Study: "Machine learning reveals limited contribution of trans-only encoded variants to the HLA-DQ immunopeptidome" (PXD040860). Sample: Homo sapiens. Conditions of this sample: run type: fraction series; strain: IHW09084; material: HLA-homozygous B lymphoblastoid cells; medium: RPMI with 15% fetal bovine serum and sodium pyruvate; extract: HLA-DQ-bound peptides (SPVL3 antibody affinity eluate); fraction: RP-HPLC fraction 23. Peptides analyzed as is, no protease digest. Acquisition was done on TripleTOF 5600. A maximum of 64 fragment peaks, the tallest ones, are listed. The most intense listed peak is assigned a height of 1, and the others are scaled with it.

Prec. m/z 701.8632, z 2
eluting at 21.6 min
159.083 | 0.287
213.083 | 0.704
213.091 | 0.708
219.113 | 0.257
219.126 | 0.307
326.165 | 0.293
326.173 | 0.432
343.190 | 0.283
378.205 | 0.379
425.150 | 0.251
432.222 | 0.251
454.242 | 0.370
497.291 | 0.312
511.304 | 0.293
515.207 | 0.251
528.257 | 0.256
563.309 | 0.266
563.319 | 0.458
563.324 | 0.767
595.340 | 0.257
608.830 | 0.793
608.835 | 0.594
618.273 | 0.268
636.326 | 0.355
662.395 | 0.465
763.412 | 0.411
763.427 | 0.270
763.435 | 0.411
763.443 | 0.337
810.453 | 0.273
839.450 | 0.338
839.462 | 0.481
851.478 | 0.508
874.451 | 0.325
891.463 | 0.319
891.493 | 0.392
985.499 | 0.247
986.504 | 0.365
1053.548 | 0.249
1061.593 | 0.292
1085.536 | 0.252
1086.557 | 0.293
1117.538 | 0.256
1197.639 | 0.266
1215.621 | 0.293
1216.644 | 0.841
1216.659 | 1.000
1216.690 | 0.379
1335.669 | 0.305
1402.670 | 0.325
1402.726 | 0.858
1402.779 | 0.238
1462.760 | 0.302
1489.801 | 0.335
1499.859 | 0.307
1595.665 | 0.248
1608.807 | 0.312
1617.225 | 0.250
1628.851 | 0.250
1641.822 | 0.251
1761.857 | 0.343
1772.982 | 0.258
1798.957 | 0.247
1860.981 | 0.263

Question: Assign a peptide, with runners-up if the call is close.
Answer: GEPDLQTVGKM[Oxidation]VL
ID confidence: 99%

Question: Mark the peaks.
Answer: y3 378.205, y5 563.324, y11++ 608.835, b12++ 636.326, y6 662.395, y7 763.435, y8 891.493, y11 1216.659, prec 1402.726

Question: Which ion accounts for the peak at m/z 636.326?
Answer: mz=636.326; ion=b12++; description=the first 12 residues (GEPDLQTVGKMV), charge 2+

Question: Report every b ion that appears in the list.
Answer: b12.

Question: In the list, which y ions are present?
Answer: y3, y5, y6, y7, y8 and y11.